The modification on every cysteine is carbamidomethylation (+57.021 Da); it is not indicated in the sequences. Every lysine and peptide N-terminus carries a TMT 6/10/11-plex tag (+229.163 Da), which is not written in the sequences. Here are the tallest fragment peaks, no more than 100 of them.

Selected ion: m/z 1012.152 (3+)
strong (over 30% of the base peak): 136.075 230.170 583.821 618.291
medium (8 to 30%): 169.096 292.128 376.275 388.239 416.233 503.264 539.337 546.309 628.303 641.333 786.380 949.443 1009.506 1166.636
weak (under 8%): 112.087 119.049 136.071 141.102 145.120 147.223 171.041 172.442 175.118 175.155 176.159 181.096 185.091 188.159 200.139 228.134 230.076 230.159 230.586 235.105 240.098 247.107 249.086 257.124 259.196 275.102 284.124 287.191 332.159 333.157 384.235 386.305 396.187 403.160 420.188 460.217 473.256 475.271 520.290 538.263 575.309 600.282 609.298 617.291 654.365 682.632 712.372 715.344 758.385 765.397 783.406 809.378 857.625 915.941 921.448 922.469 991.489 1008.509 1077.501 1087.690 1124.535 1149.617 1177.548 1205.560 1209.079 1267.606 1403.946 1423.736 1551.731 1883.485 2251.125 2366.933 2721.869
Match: GESDPAYQQYQDAAN(+0.98)NLREDYK 99%
Molecular formula: C125[13C]8H198N32[15N]2O47
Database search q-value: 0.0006
Protein: Protein disulfide-isomerase A4 (PDIA4, P13667)
Observed mass: 3033.434 Da
Fragment ions: 376.275 y1 +K, 539.337 y2 +Y, 654.365 y3 +D, 783.406 y4 +E, 1166.636 y7 +NLR, 583.821 y7(2+), 641.333 y8(2+) +N(+0.98), 1423.736 y10 +AA, 712.372 y10(2+), 1209.079 y18(2+), 287.191 b1 +G, 416.233 b2 +E, 503.264 b3 +S, 618.291 b4 +D, 715.344 b5 +P, 786.380 b6 +A, 949.443 b7 +Y, 1077.501 b8 +Q, 1205.560 b9 +Q, 765.397 y4-H2O, 1149.617 y7-NH3, 575.309 y7-NH3(2+), 600.282 b4-H2O, 259.196 a1, 388.239 a2, 475.271 a3, 758.385 a6, 921.448 a7, 141.102 int(PA-CO), 169.096 int(PA), 200.139 int(NL-CO), 228.134 int(NL), 230.076 int(N(+0.98)N), 235.105 int(AY), 257.124 int(QQ), 284.124 int(DPA), 292.128 int(YQ), 332.159 int(PAY), 384.235 int(NLR), 420.188 int(YQQ), 460.217 int(PAYQ), 112.087 immonium R-NH3, 136.075 immonium Y, 230.170 whole tag

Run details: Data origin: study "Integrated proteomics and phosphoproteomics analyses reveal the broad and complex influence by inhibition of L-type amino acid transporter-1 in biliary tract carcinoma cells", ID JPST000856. This one is from Homo sapiens. Protease used: trypsin. Source instrument: Q Exactive.